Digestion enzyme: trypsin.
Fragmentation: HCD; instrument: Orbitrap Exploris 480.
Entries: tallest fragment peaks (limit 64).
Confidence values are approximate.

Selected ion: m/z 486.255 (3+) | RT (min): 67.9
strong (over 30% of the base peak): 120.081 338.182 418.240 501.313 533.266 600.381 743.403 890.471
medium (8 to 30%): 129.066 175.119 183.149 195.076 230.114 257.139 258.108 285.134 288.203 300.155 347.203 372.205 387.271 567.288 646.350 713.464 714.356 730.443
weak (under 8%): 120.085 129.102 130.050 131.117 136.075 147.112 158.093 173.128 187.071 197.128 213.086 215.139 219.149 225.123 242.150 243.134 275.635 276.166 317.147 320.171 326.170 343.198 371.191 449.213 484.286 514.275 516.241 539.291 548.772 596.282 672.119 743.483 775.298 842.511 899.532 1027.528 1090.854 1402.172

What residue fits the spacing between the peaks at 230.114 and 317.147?
The spacing of 87.033 matches serine (S), whose residue mass is 87.032.

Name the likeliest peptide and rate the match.
TQSLHFPLDAATR
P(correct): 99%

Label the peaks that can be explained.
120.08 → Imm-F
158.09 → y1-NH3
175.12 → y1
187.07 → int DA
213.09 → b2-NH3
230.11 → b2
257.14 → int HF-CO
258.11 → int DAA
275.64 → b5-NH3²⁺
276.17 → y2
285.13 → int HF
300.16 → int LDA
317.15 → b3
320.17 → int SLH-H2O
326.17 → int PLD
338.18 → int SLH
347.20 → y3
371.19 → int LDAA
372.21 → y7²⁺
418.24 → y4
516.24 → y5-NH3
533.27 → y5
539.29 → a5
567.29 → b5
646.35 → y6
714.36 → b6
743.40 → y7
890.47 → y8
1027.53 → y9